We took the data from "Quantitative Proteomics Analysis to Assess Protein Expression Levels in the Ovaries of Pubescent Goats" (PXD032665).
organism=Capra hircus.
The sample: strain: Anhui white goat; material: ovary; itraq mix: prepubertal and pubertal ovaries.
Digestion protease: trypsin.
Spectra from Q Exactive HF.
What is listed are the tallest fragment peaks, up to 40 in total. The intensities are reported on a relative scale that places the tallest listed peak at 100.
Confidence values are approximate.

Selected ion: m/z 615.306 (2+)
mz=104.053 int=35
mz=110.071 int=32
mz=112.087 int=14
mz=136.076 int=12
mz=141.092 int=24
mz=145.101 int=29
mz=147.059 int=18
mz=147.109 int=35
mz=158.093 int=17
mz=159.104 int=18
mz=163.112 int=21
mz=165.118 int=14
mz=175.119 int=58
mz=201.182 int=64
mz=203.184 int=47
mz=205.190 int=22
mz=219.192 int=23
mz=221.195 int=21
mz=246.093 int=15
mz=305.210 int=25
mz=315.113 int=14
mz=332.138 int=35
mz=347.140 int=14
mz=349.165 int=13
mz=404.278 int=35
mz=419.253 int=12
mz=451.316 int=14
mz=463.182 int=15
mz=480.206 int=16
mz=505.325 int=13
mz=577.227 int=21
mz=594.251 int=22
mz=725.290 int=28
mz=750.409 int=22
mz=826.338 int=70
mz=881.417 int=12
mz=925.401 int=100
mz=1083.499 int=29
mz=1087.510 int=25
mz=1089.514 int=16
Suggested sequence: (itraq8)-VTMNMC(pam)R
ID confidence: 90%
Modifications: an iTRAQ 8-plex tag on the N-terminus and propionamide on C6
Formula: C42[13C]7H88N15[15N]O14S3
Theoretical neutral mass: 1228.6033 Da
Matched intensity: 40%
Backbone bonds with an ion: 6 of 6
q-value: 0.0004
Order not fixed by the main ion series: none
Annotated peaks: 104.053 Imm-M, 112.087 Imm-R-NH3, 158.093 y1-NH3, 175.119 y1, 332.138 y2-NH3, 347.140 internal TMN, 349.165 y2, 404.278 b1, 463.182 y3-NH3, 480.206 y3, 505.325 b2, 577.227 y4-NH3, 594.251 y4, 725.290 y5, 750.409 b4, 826.338 y6